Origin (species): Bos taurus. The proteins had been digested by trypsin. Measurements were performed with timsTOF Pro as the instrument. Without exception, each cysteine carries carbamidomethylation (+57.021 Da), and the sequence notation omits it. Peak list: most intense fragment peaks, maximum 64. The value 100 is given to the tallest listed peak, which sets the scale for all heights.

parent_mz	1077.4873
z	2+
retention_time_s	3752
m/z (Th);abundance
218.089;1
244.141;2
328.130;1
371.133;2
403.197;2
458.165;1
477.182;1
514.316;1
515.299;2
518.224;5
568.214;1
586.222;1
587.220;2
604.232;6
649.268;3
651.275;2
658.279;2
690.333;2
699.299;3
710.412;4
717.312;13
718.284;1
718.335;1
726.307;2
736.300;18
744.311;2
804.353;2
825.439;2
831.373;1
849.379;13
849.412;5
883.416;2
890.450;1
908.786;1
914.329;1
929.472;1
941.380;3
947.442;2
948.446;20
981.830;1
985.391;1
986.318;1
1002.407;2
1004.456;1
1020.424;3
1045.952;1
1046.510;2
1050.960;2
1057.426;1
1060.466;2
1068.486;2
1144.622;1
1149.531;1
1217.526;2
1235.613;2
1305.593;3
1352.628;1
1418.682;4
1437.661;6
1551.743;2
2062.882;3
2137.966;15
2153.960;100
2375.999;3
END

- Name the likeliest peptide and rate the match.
  1) EMQSQISDTSVVLSMDNNR (very high, 99%)

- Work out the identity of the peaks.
  371.133 b3-H2O | 403.197 y3 | 458.165 b4-H2O | 518.224 y4 | 586.222 b5-H2O | 587.220 b5-NH3 | 604.232 b5 | 649.268 y5 | 699.299 b6-H2O | 717.312 b6 | 718.284 y6-H2O | 736.300 y6 | 804.353 b7 | 831.373 y7-H2O | 849.379 y7 | 883.416 y16^2 | 947.442 y17^2 | 948.446 y8 | 1002.407 b9-H2O | 1004.456 y18-NH3^2 | 1020.424 b9 | 1068.486 precursor-H2O^2 | 1235.613 y11 | 1305.593 b12 | 1418.682 b13 | 1437.661 y13 | 2153.960 precursor

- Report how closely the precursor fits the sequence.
  Error in ppm: -6.0 (calculated m/z 1077.4937).

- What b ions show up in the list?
  b5, b6, b7, b9, b12 and b13.